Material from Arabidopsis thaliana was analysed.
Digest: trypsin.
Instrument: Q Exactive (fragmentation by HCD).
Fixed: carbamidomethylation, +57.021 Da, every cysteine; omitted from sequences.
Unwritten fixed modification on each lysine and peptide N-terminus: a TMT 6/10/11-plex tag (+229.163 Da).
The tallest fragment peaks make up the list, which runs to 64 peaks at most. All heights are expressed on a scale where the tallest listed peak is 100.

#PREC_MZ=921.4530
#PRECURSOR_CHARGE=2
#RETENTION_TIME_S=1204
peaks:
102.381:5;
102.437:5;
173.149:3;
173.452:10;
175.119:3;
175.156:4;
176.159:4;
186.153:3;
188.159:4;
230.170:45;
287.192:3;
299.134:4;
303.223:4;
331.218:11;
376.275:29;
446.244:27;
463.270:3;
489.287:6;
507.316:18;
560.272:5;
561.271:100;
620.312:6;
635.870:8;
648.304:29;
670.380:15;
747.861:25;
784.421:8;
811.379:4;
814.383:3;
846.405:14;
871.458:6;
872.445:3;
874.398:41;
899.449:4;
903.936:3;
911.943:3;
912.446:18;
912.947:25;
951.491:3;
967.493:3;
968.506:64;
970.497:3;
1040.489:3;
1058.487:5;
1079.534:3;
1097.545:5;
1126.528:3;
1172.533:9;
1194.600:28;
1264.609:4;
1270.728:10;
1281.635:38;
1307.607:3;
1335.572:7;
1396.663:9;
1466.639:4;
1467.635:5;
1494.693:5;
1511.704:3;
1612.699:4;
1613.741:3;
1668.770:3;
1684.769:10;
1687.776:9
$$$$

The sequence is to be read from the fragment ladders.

Precursor at m/z 921.4530 and 2+, hence neutral mass 1840.891 Da.

The y ladder begins at 19.018 (water plus a proton) and is read from the C-terminus:
y1 376.275: +357.257 = K(+229.16)
y2 507.316: +131.041 = M
y3 670.380: +163.064 = Y
y4 784.421: +114.041 = N
y5 871.458: +87.037 = S
y6 968.506: +97.048 = P
y7 1097.545: +129.039 = E
y8 1194.600: +97.055 = P
y9 1281.635: +87.035 = S
y10 1396.663: +115.028 = D
From the final y ion to the full peptide (MH+): 445.24 = possibly D + T, or E + S, after taking off the terminal +229.16 (order not shown)

The b-ion series, read from the N-terminus, with a start of 1.007 (one proton):
b1 331.218: +330.211 = T with the terminal +229.16
b2 446.244: +115.026 = D
b3 561.271: +115.027 = D
b4 648.304: +87.033 = S
b6 874.398: +226.094 = possibly E + P (order not shown)
b8 1058.487: +184.089 = possibly P + S (order not shown)
b9 1172.533: +114.046 = N
b11 1466.639: +294.106 = possibly F + M(+15.99), or M + Y (order not shown)
Last b ion to whole peptide (MH+, less water): 357.25 = K(+229.16)

The spectrum is assigned to TDDSPEPSNYMK, calculated mass 1840.892 Da.

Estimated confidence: 99%
Assignments:
230.170 → tag ion
299.134 → internal PSN
303.223 → a1
331.218 → b1
376.275 → y1
446.244 → b2
507.316 → y2
561.271 → b3
620.312 → a4
648.304 → b4
670.380 → y3
784.421 → y4
846.405 → a6
871.458 → y5
874.398 → b6
912.446 → precursor-H2O²⁺
912.947 → precursor-NH3²⁺
968.506 → y6
1058.487 → b8
1079.534 → y7-H2O
1097.545 → y7
1172.533 → b9
1194.600 → y8
1264.609 → y9-NH3
1281.635 → y9
1396.663 → y10
1466.639 → b11
1467.635 → b11 13C